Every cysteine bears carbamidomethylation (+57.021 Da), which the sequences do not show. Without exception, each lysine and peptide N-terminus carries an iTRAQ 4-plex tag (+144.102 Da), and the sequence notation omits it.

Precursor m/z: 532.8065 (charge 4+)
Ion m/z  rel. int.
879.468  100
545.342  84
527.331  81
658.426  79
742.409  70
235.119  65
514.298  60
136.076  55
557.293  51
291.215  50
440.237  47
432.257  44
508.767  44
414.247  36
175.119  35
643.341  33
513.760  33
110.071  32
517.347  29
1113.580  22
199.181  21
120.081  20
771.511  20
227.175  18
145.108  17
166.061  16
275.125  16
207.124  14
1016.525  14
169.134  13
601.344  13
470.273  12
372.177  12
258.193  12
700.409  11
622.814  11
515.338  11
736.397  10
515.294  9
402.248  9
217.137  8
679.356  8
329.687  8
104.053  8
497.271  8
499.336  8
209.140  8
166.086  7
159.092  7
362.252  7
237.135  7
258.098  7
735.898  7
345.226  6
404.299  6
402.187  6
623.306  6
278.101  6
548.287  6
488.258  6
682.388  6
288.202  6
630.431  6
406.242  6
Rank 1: LSSLIILMPHHVEPLER
Posterior probability: 0.99
PTMs: only the fixed ones; Calculated monoisotopic mass: 2127.1996 Da; Precursor mass error: -1.3 ppm; Bonds covered: 14 of 16; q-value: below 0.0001; Protein match: Serpin H1 (Serpinh1, P19324); Residues: 263-279; Protein's organism: Mus musculus
Identified fragments:
Imm-M 104.05
Imm-H 110.07
tag ion 145.11
y1 175.12
int(LI-CO) 199.18
int(PH-CO) 207.12
int(HV-CO) 209.14
int(LI) 227.18
int(PH) 235.12
int(HV) 237.14
b1 258.19
int(HH) 275.13
b2 345.23
int(PHH) 372.18
b3-H2O 414.25
b3 432.26
y7++ 440.24
y4-NH3 497.27
y8++ 508.77
y4 514.30
a4 517.35
b4-H2O 527.33
b4 545.34
y9-H2O++ 548.29
y9++ 557.29
y10++ 622.81
a5 630.43
y5 643.34
b5 658.43
y11++ 679.36
y12++ 735.90
y12++ isotope 736.40
y6 742.41
b6 771.51
y7 879.47
y8 1016.53
y9 1113.58

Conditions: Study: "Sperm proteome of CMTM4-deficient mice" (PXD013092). Source species: Mus musculus. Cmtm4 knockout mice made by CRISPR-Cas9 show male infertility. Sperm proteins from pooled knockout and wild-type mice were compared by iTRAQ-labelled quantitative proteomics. Recorded for this sample: material: sperm; itraq mix: Cmtm4 knockout and wild type. The sample was digested using trypsin. Which instrument? Q Exactive.